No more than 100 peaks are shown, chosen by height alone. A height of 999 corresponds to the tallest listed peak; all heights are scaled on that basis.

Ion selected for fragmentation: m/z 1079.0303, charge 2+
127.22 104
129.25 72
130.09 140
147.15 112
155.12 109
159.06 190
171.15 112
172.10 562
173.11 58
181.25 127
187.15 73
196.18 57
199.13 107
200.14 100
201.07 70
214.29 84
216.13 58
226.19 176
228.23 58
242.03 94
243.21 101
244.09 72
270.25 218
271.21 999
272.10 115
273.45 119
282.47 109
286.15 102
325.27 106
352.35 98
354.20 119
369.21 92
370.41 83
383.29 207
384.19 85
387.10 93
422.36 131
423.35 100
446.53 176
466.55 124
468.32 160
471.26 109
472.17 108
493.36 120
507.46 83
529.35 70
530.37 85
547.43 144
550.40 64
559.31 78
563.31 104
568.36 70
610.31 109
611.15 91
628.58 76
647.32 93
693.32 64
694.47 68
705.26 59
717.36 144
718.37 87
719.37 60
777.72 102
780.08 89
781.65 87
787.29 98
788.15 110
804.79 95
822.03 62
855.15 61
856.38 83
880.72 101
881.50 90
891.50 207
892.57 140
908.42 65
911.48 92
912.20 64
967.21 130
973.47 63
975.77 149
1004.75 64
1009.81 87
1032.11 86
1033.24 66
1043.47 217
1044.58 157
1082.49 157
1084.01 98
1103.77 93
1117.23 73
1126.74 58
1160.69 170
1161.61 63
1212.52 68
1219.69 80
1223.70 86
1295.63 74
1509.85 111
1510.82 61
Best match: no peptide assigned

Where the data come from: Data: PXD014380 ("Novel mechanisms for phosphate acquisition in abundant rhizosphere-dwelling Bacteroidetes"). The origin of the sample is Flavobacterium sp. 316. Sample details: strain: DSM2064 (UW101); treatment: phosphate replete; dose: 1.4 mM KH2PO4; medium: Minimal A medium with glucose. The digestion used trypsin. Run on Orbitrap Fusion ETD. Fragments were measured at unit resolution, so match them within 0.5 m/z.